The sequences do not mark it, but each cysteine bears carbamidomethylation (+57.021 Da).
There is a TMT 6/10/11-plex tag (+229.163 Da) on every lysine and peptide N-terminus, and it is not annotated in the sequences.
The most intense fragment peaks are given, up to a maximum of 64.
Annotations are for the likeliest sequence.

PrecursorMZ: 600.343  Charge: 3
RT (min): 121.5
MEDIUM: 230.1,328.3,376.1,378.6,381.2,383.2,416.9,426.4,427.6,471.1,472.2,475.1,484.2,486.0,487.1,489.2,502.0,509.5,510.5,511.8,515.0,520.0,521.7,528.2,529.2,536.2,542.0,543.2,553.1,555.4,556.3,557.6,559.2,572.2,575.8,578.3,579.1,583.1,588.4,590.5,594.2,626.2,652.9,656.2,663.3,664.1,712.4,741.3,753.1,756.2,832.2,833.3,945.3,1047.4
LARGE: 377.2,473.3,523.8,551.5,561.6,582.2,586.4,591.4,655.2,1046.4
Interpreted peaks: 376.1: y1, 377.2: y4^2, 416.9: b6^2, 427.6: y5^2, 472.2: y2-NH3, 473.3: b7^2, 484.2: y6^2, 489.2: y2, 520.0: y7^2, 523.8: b8^2, 572.2: b9^2, 594.2: p-H2O^3, 655.2: y4-H3PO4, 663.3: b11-H3PO4^2, 664.1: b4, 712.4: b11^2, 753.1: y4, 756.2: y5-H3PO4, 832.2: b6, 833.3: b6 M+1, 945.3: b7, 1046.4: b8, 1047.4: b8 M+1
What it could be:
  SALYPALTPS(ph)IK (very strong, 98%)
PTMs: phosphorylation on S10
Molecular formula: C75[13C]8H138N15[15N]2O24P
Calculated monoisotopic mass: 1798.0047 Da
Backbone bonds with an ion: 8 of 11
Residues whose order the peaks leave open: S1-Y4

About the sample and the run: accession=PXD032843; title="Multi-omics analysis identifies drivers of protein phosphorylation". Sample: Mus musculus. Sample conditions: strain: Collaborative Cross strains (mixed in multiplex); material: liver; treatment: fasted 6 hours; extract: Fe-NTA phosphopeptide enrichment; multiplexed samples: male and female mice of 58 Collaborative Cross strains plus pooled reference. Proteins were subjected to digestion with trypsin. The fragments were produced by CID. MS2 resolution: low (0.5 m/z tolerance).